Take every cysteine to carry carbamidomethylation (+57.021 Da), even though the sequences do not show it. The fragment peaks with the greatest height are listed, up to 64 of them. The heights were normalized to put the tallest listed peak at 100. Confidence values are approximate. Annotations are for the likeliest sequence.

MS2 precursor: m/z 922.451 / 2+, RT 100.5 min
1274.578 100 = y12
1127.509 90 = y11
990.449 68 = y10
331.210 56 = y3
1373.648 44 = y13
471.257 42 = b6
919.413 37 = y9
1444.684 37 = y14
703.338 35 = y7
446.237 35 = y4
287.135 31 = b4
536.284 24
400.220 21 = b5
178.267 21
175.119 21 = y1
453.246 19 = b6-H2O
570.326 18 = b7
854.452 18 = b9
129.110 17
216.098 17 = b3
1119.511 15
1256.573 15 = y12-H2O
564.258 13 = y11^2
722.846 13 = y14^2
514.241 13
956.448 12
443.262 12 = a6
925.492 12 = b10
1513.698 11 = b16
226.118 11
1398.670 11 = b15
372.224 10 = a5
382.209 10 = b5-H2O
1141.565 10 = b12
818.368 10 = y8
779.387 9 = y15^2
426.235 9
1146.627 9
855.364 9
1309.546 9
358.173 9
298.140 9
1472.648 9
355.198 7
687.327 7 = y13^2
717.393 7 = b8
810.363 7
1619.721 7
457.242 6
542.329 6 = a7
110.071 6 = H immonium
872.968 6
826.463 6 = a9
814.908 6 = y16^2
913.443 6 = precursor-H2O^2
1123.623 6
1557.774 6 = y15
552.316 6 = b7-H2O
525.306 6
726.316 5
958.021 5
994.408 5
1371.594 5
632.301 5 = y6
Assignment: SGAALAVFHATDAADDGVR - 0.99
Theoretical neutral mass: 1842.8860 Da | Cleavages seen: 14 of 18 | From protein: Hypothetical conserved protein (RHE_CH00117, Q2KDZ4) | Residues: 131-149 | Stretches of unproven order: S1-A3, A14-D15, G17-V18

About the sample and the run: Organism(s): Rhizobium etli CFN 42. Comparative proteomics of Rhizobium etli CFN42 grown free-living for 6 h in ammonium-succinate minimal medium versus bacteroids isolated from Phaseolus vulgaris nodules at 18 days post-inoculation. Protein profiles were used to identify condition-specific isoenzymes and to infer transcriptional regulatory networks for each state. Sample conditions: strain: CFN42; material: free-living cells; setting: free-living culture; time: 6 h growth; medium: minimal medium with ammonium chloride and succinate. Enzyme used for proteolysis: trypsin. The mass spectrometer used was LTQ, with HCD as the fragmentation method.